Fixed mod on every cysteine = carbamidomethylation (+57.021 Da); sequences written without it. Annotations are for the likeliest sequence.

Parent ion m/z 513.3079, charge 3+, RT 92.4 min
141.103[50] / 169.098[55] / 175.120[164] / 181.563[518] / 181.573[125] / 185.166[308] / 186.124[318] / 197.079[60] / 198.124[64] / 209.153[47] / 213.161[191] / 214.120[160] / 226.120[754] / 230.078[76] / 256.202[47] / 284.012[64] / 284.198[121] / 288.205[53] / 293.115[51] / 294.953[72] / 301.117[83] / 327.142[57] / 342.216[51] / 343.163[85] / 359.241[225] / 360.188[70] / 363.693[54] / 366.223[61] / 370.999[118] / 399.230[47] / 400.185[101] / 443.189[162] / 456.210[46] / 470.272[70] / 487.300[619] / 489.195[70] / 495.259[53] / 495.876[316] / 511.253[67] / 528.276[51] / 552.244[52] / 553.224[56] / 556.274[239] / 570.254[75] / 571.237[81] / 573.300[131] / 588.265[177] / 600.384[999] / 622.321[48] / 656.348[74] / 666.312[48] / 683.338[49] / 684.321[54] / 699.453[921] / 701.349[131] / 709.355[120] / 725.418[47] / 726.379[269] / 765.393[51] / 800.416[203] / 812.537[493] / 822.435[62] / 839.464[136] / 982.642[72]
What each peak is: 175.120 -> y1 +R | 288.205 -> y2 +L | 359.241 -> y3 +A | 487.300 -> y4 +Q | 600.384 -> y5 +L | 699.453 -> y6 +V | 812.537 -> y7 +I | 982.642 -> y8 +K(+42.01) | 214.120 -> b2 +NV | 443.189 -> b4 +ND | 556.274 -> b5 +L | 726.379 -> b6 +K(+42.01) | 363.693 -> b6^2+ | 839.464 -> b7 +I | 342.216 -> y3-NH3 | 470.272 -> y4-NH3 | 709.355 -> b6-NH3 | 822.435 -> b7-NH3 | 186.124 -> a2 | 528.276 -> a5 | 185.166 -> int(IV-CO) | 213.161 -> int(IV) | 230.078 -> int(ND) | 256.202 -> int(LK(+42.01)-CO) | 284.198 -> int(LK(+42.01)) | 343.163 -> int(NDL)
Sequence: NVNDLK(+42.01)IVLQALR (0.99)
Molecular formula: C68H120N20O20
Monoisotopic mass: 1536.8988 Da
Error: +2.0 ppm
Intensity explained: 59%
Cleavages seen: 10 of 12
Protein's organism: Saccharomyces cerevisiae

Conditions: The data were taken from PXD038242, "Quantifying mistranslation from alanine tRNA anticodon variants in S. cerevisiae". The origin of the sample is Saccharomyces cerevisiae. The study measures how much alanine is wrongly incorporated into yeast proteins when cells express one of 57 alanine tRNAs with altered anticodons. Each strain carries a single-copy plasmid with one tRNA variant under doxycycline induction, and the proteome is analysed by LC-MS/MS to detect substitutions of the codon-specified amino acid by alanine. Sample details: material: cells; medium: medium lacking leucine and uracil. Proteins were subjected to digestion with trypsin. Peptides were fragmented with HCD and the spectra were recorded on Orbitrap Eclipse.